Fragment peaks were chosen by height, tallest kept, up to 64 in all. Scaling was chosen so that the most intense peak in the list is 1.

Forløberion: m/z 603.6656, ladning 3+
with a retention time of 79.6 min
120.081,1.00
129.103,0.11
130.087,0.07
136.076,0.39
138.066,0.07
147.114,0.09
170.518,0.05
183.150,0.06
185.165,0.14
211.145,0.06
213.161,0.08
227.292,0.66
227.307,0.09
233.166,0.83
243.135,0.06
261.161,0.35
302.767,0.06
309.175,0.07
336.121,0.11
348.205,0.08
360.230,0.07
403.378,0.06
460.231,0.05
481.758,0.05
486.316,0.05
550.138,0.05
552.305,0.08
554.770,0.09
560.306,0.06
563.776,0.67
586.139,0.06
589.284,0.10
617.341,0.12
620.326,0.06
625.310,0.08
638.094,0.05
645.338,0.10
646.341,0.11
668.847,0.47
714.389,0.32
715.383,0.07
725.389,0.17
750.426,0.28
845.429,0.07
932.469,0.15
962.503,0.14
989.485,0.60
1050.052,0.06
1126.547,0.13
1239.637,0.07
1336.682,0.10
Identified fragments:
ion	m/z
Imm-F	120.081
int(LP-CO)	183.150
int(LV-CO)	185.165
int(LP)	211.145
int(LV)	213.161
a2	233.166
b2	261.161
y5(2+)	309.175
int(PLH)	348.205
b3	360.230
y10-H2O(2+)	554.770
y10(2+)	563.776
y5	617.341
y11(2+)	620.326
y12(2+)	668.847
y6	714.389
y13(2+)	725.389
y7	845.429
y8	932.469
y9	989.485
y10	1126.547
y11	1239.637
y12	1336.682
Best candidate: FLVLPLHGSMPTVNQR, probability 99%
Formula: C82H133N23O21S | Calculated monoisotopic mass: 1807.9767 Da | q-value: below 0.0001 | Measured neutral mass: 1807.975 Da

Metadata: Source species: Arabidopsis thaliana. Sample details: strain: Col-0; material: seedlings, 7-day-old; extract: streptavidin pull-down of biotinylated proteins, on-bead trypsin digest. Enzyme: trypsin. Mass spectrometer: Orbitrap Exploris 480. Fragmentation method: HCD.